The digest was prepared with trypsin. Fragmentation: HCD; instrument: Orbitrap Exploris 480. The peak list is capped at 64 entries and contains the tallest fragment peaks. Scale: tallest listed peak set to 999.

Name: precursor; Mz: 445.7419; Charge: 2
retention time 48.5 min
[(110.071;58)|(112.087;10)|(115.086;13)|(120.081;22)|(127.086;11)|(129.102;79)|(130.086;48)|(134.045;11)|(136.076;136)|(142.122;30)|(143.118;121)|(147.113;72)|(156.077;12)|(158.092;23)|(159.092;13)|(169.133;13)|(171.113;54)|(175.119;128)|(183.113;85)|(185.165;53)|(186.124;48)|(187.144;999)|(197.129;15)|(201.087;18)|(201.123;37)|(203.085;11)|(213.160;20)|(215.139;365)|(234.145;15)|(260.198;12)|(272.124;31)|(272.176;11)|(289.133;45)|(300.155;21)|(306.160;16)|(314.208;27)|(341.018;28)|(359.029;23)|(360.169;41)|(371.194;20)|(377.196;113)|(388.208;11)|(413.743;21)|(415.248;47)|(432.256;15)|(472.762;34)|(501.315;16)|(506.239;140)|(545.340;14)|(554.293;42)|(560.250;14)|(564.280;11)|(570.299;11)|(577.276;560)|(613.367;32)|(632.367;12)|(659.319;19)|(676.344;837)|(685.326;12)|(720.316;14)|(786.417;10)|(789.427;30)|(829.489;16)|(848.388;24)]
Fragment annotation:
112.087,imm(R-17)
143.118,internal VA-28
158.092,y1-17
171.113,internal VA
175.119,y1
185.165,internal LV-28
187.144,a2
197.129,b2-18
201.087,internal AE
203.085,internal AM
213.160,internal LV
215.139,b2
272.124,internal AEA
289.133,y2-17
300.155,internal VAE
306.160,y2
314.208,b3
360.169,y3-17
371.194,internal VAEA
377.196,y3
506.239,y4
560.250,y5-17
577.276,y5
659.319,y6-17
676.344,y6
789.427,y7
Best candidate: TLVAEAMR
P(correct): 99%
Formula: C37H67N11O12S
Precursor error: +0.1 ppm
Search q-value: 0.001
Measured neutral mass: 889.469 Da
Order taken from the database: none